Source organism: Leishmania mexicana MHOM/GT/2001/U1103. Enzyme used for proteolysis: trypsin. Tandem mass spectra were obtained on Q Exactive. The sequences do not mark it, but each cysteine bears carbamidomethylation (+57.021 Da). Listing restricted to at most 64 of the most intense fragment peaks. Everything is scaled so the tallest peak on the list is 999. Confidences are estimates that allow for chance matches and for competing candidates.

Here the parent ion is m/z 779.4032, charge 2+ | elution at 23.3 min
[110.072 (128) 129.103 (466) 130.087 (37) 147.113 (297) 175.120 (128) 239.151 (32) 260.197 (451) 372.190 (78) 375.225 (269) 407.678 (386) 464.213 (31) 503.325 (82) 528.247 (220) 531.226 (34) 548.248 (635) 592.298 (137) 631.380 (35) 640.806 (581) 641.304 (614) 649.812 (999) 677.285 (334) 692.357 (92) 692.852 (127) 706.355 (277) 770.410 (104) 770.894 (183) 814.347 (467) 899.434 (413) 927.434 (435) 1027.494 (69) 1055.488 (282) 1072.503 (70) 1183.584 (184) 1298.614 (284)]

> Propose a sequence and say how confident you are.
RFEDEHIQKDIK
Probability: 99%

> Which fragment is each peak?
immonium H 110.07, y1-H2O 129.10, y1-NH3 130.09, y1 147.11, y2 260.20, internal QKD 372.19, y3 375.23, b6²⁺ 407.68, b7²⁺ 464.21, y4 503.33, b8²⁺ 528.25, b4-NH3 531.23, b4 548.25, b9²⁺ 592.30, y5 631.38, b10-H2O²⁺ 640.81, b10-NH3²⁺ 641.30, b10²⁺ 649.81, b5 677.29, y11-H2O²⁺ 692.36, b11²⁺ 706.36, parent-H2O²⁺ 770.41, parent-NH3²⁺ 770.89, b6 814.35, a7 899.43, b7 927.43, a8 1027.49, b8 1055.49, b9 1183.58, b10 1298.61

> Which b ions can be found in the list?
b4, b5, b6, b7, b8, b9, b10 and b11.